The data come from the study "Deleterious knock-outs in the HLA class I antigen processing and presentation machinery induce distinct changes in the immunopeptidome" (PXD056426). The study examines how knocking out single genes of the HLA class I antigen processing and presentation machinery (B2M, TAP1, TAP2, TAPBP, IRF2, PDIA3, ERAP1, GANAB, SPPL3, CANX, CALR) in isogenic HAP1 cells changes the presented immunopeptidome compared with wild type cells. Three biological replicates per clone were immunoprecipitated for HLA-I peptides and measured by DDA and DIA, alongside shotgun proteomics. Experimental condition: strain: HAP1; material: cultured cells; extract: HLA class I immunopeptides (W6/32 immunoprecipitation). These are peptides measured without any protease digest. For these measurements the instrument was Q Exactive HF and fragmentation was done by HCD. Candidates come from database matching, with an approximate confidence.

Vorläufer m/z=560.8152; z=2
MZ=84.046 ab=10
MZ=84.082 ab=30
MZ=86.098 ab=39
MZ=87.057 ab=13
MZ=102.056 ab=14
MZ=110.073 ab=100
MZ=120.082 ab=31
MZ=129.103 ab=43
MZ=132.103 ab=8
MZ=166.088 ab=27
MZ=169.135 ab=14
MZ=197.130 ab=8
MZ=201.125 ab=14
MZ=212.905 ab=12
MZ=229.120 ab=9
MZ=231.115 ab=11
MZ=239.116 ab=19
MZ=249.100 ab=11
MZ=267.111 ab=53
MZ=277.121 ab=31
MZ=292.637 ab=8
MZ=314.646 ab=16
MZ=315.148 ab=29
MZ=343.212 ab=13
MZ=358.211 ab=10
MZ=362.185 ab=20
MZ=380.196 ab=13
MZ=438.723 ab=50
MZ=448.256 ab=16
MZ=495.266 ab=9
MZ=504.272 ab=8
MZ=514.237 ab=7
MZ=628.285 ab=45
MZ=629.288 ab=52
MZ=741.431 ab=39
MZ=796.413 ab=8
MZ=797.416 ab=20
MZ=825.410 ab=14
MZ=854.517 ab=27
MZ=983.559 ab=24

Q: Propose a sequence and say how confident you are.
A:
#1 HEIPRQDIL, confident, 99%

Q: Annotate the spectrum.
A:
H immonium 110.073
b2 267.111
b7^2 438.723
L/I immonium 86.098
y6 741.431
y7 854.517
y8 983.559
b3-H2O 362.185
a2 239.116
E immonium 102.056
internal DI-CO 201.125
b3 380.196
b2-H2O 249.100
E-H2O immonium 84.046
internal DI 229.120
b8^2 495.266
y1 132.103

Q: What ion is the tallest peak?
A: m/z 110.073 is labelled H immonium, which refers to the immonium ion of histidine.

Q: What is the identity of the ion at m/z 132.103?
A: The m/z 132.103 peak is y1, meaning the last residue (L), charge 1+.